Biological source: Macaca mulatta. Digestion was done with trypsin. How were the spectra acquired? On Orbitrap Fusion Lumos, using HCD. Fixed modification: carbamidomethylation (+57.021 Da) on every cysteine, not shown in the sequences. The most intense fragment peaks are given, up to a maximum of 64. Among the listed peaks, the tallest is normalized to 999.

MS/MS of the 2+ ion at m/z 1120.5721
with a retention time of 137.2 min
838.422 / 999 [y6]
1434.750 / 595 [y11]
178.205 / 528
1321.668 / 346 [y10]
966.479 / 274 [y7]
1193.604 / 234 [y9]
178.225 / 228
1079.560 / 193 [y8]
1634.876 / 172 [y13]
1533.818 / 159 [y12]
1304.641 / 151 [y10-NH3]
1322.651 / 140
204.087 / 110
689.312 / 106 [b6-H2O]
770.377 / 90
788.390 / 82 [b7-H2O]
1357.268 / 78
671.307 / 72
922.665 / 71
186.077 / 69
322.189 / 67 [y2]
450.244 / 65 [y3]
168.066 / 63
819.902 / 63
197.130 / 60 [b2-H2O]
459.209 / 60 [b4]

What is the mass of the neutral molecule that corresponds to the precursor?
With 1.00728 as the proton mass, (m/z − 1.00728) × 2 = 2239.130 Da.

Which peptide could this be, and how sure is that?
TLDEFTVIQNLQPQYQFR - 99%

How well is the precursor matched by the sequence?
The deviation from the calculated m/z of 1120.5709 is +1.0 ppm.